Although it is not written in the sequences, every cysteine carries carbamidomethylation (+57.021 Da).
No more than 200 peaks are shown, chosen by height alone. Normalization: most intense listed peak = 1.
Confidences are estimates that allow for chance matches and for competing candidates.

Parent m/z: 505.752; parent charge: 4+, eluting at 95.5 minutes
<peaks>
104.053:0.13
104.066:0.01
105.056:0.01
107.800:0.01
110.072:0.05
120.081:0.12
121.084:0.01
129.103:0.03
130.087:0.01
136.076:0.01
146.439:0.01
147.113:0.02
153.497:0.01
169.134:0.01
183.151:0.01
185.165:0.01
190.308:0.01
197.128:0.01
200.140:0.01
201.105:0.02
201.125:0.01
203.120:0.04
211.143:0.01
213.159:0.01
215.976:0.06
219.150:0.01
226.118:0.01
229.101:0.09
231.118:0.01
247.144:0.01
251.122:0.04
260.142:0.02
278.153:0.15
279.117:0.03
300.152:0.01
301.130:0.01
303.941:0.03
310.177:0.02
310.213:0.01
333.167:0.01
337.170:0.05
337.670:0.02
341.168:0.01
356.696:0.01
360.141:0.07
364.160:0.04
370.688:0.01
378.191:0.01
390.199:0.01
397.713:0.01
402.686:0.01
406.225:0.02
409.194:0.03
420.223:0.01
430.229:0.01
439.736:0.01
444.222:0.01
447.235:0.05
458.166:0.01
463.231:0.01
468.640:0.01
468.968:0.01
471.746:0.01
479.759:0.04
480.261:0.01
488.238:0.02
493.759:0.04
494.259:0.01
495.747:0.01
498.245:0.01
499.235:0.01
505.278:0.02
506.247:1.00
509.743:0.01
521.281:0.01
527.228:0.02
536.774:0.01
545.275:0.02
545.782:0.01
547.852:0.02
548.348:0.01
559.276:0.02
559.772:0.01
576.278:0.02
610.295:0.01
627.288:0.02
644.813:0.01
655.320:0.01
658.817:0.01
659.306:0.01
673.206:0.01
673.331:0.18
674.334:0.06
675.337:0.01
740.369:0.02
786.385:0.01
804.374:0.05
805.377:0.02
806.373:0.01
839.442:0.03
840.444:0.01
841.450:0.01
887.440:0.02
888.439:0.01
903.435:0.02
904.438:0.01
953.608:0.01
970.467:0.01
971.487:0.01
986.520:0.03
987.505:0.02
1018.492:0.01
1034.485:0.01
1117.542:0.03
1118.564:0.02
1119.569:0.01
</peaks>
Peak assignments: y_1 at 147.113 | y_2 at 310.177 | y_3 at 447.235 | y_4 at 576.278 | y_5 at 673.331 | y_5 2+ at 337.170 | y_6 at 804.374 | y_6 2+ at 402.686 | y_7 at 903.435 | y_8 at 1034.485 | b_4 at 498.245 | b_5 at 627.288 | b_6 at 740.369 | b_6 2+ at 370.688 | b_7 at 839.442 | b_7 2+ at 420.223 | b_8 at 986.520 | b_8 2+ at 493.759 | b_9 at 1117.542 | b_9 2+ at 559.276 | y_1-H2O at 129.103 | y_1-NH3 at 130.087 | y_5-H2O at 655.320 | b_3-H2O at 333.167 | LV-CO internal at 185.165 | MP-CO internal at 201.105 | MV-CO internal at 203.120 | LV internal at 213.159 | VF-CO internal at 219.150 | MP internal at 229.101 | MV internal at 231.118 | VF internal at 247.144 | FM-CO internal at 251.122 | FM internal at 279.117 | HY internal at 301.130 | PEH internal at 364.160 | PEHY internal at 527.228 | Imm-M at 104.053 | Imm-H at 110.072 | Imm-F at 120.081 | Imm-Y at 136.076 | Imm-M 13C at 105.056 | Imm-F 13C at 121.084 | y_5 2+ 13C at 337.670 | b_8 2+ 13C at 494.259 | y_5 13C at 674.334 | y_5 13C2 at 675.337 | y_6 13C at 805.377 | y_6 13C2 at 806.373 | b_7 13C at 840.444 | y_7 13C at 904.438
Match: (fo)-GKHFELVFMVMPEHYK
Match confidence: moderate
Competing matches: none
Observed mass: 2018.979 Da

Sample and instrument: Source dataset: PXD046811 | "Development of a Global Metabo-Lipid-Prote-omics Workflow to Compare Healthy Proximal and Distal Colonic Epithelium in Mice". Species sampled: Mus musculus. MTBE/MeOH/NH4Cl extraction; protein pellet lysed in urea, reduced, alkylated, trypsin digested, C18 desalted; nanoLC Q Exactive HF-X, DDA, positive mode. Sample details: genotype: wild type; health: healthy. Proteolysis was carried out with trypsin. MS/MS on Q Exactive HF-X, fragmentation by HCD.